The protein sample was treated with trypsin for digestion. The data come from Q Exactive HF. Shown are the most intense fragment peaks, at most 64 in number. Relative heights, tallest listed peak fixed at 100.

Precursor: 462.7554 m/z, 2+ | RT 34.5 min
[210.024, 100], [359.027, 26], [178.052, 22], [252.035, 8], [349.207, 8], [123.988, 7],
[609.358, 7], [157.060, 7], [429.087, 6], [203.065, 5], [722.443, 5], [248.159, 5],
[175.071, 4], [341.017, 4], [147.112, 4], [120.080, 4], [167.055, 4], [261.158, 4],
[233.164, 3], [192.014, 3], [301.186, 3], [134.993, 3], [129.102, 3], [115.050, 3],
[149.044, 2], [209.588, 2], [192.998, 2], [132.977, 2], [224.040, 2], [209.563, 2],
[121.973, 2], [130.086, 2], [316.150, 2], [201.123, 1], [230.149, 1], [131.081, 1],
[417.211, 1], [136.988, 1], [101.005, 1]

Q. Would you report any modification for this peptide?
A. Modifications to report: none.

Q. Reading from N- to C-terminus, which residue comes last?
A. K (lysine).

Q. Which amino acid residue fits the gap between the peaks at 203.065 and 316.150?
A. Observed 113.085, residue mass 113.084, matched to leucine or isoleucine (L/I).

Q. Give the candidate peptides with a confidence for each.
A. SDLFITTK
Match confidence: 99%

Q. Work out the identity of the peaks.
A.
- imm F, 120.08
- y1-H2O, 129.10
- y1-NH3, 130.09
- y1, 147.11
- a2, 175.07
- b2, 203.07
- y2-H2O, 230.15
- y2, 248.16
- b3, 316.15
- y3, 349.21
- y5, 609.36
- y6, 722.44